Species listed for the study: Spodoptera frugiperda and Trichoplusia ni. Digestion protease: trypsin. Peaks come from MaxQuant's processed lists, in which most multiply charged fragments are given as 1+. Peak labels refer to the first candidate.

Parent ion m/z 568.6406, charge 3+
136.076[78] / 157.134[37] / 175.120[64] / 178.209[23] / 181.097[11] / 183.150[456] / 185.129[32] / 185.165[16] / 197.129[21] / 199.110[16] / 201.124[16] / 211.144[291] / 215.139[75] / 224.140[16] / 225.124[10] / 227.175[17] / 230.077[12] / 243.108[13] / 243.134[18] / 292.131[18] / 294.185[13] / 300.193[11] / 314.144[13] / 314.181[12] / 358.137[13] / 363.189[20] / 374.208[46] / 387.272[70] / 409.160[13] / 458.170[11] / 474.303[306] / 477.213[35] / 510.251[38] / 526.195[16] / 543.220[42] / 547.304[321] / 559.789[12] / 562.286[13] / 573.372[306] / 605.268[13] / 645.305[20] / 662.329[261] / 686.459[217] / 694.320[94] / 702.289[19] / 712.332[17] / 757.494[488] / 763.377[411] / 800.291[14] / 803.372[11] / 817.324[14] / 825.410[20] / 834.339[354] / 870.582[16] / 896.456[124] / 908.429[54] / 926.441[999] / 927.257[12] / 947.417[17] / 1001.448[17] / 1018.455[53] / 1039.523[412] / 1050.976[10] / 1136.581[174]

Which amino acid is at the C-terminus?
Arginine [R].

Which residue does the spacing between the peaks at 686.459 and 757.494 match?
The gap amounts to 71.035; the matching residue is alanine (A) at residue mass 71.037.

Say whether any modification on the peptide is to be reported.
No.

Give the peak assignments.
ion	m/z
immonium Y	136.076
y1	175.120
b2	292.131
int LVS	300.193
int QGQ	314.144
int QND	358.137
y3	387.272
y4	474.303
b4	477.213
y5	573.372
b5	605.268
y6	686.459
b6-NH3	702.289
y7	757.494
b7-NH3	817.324
b7	834.339
y8	870.582
b8	947.417
b9-NH3	1001.448
b9	1018.455

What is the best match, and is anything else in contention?
1. YQGQQNDIALVSLVR (prob. 0.99)

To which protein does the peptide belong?
RNA helicase aquarius (LOC118275815, A0A9R0EUE9, Spodoptera frugiperda), residues 1258 to 1272 (other genes whose proteins hold it: 1).